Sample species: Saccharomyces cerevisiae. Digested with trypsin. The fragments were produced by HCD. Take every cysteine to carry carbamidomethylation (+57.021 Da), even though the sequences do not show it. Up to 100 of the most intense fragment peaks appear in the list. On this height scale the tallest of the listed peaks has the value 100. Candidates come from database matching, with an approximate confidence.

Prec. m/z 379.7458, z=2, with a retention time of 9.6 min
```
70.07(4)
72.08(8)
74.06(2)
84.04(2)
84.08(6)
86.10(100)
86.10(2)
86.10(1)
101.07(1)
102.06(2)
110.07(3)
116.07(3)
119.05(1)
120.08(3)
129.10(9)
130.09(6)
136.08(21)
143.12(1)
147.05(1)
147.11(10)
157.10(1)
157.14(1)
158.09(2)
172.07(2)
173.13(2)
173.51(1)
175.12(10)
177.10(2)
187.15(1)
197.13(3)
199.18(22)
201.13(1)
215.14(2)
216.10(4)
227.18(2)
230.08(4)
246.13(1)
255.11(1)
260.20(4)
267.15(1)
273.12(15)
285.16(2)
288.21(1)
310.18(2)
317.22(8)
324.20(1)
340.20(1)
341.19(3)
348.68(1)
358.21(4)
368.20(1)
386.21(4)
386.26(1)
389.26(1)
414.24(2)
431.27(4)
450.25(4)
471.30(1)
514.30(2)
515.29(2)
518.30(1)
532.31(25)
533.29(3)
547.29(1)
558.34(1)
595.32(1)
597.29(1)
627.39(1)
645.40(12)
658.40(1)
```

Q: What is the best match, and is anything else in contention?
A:
#1 IITNGLK (0.99)

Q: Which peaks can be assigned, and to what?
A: {"T immonium": 74.06, "K-NH3 immonium": 84.08, "L/I immonium": 86.10, "y1-H2O+": 129.10, "y1-NH3+": 130.09, "y1+": 147.11, "int. NG": 172.07, "int. IT-CO": 187.15, "int. IT-H2O": 197.13, "a2+": 199.18, "int. IT": 215.14, "int. TN": 216.10, "b2+": 227.18, "int. TNG-H2O": 255.11, "y2+": 260.20, "int. TNG": 273.12, "int. NGL": 285.16, "y3+": 317.22, "int. ITNG": 386.21, "y4-NH3+": 414.24, "y4+": 431.27, "y5-H2O+": 514.30, "y5-NH3+": 515.29, "y5+": 532.31, "y6-H2O+": 627.39, "y6+": 645.40}

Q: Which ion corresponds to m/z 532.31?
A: At m/z 532.31: y5+, corresponding to the last 5 residues (TNGLK), charge 1+.

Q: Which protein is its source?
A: Alpha-ketoglutarate-dependent sulfonate dioxygenase (JLP1, Q12358), residues 21 to 27.